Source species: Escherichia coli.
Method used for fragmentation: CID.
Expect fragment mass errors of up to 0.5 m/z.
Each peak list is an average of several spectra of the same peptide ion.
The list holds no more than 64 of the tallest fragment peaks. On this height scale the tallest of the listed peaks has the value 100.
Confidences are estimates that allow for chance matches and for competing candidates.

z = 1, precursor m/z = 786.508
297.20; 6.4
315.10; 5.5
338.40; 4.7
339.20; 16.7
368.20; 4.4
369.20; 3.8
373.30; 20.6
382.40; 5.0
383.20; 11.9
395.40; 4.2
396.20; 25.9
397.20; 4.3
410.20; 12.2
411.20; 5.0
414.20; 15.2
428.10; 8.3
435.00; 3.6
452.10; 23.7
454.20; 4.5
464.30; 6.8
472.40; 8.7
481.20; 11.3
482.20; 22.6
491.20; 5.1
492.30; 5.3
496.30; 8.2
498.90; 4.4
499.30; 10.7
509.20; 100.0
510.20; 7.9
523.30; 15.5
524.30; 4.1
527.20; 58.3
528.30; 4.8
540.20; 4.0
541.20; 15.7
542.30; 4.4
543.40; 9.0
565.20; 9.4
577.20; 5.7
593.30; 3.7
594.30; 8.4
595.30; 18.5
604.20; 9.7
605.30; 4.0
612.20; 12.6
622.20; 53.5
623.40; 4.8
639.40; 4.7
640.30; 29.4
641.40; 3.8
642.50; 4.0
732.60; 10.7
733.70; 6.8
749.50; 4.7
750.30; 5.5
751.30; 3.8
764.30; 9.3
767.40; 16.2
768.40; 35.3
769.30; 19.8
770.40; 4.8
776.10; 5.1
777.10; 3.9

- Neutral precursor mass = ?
  785.501 Da, which is the difference m/z − 1.00728 multiplied by 1.

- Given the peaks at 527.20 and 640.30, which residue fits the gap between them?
  The two peaks differ by 113.10; this matches leucine or isoleucine (L/I), residue mass 113.08.

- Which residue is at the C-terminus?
  Lysine [K].

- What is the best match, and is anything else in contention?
  1. GSVAVLIK (90%)
2. KGEVLIK (10%)

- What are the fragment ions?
  b6-18 509.20 | b6 527.20 | b7-18 622.20 | parent-18 768.40 | b7 640.30 | b5-18 396.20 | y3 373.30 | b5 414.20 | a6 499.30 | y5 543.40 | y4 472.40 | b6-18 iso1 510.20 | b6 iso1 528.30 | b5-18 iso1 397.20 | b7 iso1 641.40

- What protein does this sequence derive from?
  DNA-binding transcriptional dual regulator CRP (crp, P0ACJ8), residues 46 to 53.

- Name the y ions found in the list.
  y3, y4 and y5.

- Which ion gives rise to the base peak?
  The m/z 509.20 peak is b6-18, meaning the first 6 residues (GSVAVL), charge 1+ after loss of water.

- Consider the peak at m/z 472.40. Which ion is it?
  The ion observed at m/z 472.40 is y4. It represents the last 4 residues (VLIK), charge 1+.